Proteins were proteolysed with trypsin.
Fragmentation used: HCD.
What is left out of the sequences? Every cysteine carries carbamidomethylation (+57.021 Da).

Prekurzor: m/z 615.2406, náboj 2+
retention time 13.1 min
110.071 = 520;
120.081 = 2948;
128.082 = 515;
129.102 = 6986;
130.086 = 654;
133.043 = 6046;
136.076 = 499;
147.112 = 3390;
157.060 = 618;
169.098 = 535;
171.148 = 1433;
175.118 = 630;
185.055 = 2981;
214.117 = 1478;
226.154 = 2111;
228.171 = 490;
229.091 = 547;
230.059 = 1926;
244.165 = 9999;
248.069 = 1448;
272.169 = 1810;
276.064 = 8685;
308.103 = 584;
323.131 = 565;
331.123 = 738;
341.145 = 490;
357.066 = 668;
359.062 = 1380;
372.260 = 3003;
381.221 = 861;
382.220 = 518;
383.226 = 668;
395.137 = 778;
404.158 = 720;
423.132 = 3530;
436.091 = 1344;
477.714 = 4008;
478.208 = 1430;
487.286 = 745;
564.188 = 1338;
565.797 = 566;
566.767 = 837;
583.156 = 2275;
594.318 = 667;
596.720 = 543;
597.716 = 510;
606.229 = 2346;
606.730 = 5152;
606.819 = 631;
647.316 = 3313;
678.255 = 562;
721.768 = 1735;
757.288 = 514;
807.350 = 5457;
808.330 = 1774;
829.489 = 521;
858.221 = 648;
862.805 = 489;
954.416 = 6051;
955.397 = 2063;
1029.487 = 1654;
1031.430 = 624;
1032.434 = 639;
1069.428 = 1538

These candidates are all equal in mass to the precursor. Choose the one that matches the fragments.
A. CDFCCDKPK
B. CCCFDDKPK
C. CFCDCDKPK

Option A, CDFCCDKPK. The number of matched b and y ions is 11 for A, 6 for B and 9 for C.

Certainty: firm
Ion assignments: {"y2": 244.165, "b2": 276.064, "y1-H2O": 129.102, "y7": 954.416, "a1": 133.043, "y6": 807.350, "parent-NH3++": 606.730, "y7++": 477.714, "b3": 423.132, "y1": 147.112, "y5": 647.316, "y3": 372.260, "immonium F": 120.081, "parent-H2O++": 606.229, "y2-H2O": 226.154, "a2": 248.069, "internal CCDK": 564.188, "a3": 395.137, "y4": 487.286, "internal CDK": 404.158, "y1-NH3": 130.086, "b6": 858.221, "internal FC": 308.103}